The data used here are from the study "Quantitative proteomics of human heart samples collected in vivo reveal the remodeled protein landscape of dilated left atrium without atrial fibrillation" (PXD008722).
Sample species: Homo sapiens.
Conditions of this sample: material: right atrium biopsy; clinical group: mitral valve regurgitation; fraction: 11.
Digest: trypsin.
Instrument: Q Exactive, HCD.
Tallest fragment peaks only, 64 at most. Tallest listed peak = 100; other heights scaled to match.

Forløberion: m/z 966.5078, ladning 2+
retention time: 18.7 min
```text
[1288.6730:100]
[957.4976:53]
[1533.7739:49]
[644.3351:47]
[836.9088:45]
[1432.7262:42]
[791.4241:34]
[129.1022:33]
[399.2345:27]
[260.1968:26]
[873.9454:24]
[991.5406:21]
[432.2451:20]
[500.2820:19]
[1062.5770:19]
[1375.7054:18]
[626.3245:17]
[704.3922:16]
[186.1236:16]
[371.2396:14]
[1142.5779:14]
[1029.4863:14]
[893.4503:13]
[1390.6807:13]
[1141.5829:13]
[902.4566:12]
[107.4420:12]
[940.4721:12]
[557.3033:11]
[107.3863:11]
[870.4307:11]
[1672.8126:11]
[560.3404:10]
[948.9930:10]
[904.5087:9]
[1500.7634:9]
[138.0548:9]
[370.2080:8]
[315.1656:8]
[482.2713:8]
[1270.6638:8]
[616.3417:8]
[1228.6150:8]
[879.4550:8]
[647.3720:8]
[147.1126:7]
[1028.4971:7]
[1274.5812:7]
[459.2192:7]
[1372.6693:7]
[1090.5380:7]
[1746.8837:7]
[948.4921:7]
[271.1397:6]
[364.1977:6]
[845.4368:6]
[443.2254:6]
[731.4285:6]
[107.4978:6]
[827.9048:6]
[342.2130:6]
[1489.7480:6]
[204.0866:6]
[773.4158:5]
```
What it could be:
1) GKGGVTGSPEASISGSKGDLK - near certain
Calculated mass: 1930.9960 Da
Mass error: +2.6 ppm
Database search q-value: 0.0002
Protein match: Neuroblast differentiation-associated protein AHNAK (AHNAK, Q09666)
Taxon: Homo sapiens
Observed mass: 1931.001 Da
Interpreted peaks: y1-H2O+ at 129.1022, y1+ at 147.1126, b2+ at 186.1236, y2+ at 260.1968, internal GGVT at 315.1656, internal KGGV at 342.2130, a5+ at 371.2396, b5+ at 399.2345, y4+ at 432.2451, b6-H2O+ at 482.2713, b6+ at 500.2820, b7+ at 557.3033, y5+ at 560.3404, a8+ at 616.3417, b8-H2O+ at 626.3245, b8+ at 644.3351, y6+ at 647.3720, y7+ at 704.3922, y8-H2O+ at 773.4158, y8+ at 791.4241, b19-H2O++ at 827.9048, b19++ at 836.9088, y18++ at 845.4368, b10+ at 870.4307, y19++ at 873.9454, b20++ at 893.4503, y9+ at 904.5087, prec-H2O++ at 957.4976, y10+ at 991.5406, b12+ at 1028.4971, y11+ at 1062.5770, b13+ at 1141.5829, b13+ isotope at 1142.5779, b14+ at 1228.6150, y13-H2O+ at 1270.6638, y13+ at 1288.6730, b16+ at 1372.6693, y14+ at 1375.7054, y15+ at 1432.7262, b17+ at 1500.7634, y16+ at 1533.7739, b19+ at 1672.8126, y19+ at 1746.8837